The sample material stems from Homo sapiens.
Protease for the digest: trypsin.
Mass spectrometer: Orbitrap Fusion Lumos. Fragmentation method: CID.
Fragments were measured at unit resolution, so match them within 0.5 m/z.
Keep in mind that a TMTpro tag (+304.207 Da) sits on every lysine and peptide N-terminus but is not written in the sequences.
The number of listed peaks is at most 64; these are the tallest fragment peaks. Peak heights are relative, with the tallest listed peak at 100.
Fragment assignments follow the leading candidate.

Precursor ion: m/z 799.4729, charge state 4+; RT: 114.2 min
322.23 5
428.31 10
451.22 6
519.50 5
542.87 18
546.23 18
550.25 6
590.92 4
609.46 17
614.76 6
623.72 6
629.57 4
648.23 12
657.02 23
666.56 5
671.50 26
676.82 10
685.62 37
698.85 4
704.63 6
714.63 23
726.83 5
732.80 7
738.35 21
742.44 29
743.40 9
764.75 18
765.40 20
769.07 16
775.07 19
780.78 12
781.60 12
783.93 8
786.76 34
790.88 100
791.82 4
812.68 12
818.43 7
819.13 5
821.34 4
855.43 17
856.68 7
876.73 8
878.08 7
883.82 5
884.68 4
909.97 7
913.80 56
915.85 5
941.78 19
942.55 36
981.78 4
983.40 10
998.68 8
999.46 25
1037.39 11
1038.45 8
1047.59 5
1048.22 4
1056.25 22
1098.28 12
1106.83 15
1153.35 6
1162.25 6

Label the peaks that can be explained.
mz,ion
451.22,y1
546.23,b2
550.25,y2
609.46,y15 3+
629.57,y9 2+
657.02,b9 2+
685.62,b10 2+ or y10 2+
714.63,y11 2+
738.35,y19 3+
742.44,b4
743.40,b4 isotope
765.40,y12 2+
780.78,y20 3+
821.34,y13 2+
855.43,b5
913.80,y15 2+
942.55,y6
983.40,b6
999.46,y17 2+
1056.25,y18 2+
1106.83,y19 2+

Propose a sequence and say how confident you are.
QIPVLQTNNGPSLTGLTTIAAHLVK
Posterior probability: 0.99

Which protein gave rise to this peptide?
Eukaryotic translation elongation factor 1 epsilon-1 (EEF1E1, O43324), residues 29 to 53.

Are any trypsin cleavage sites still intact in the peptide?
Zero.

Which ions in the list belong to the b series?
b2, b4, b5, b6 and b9.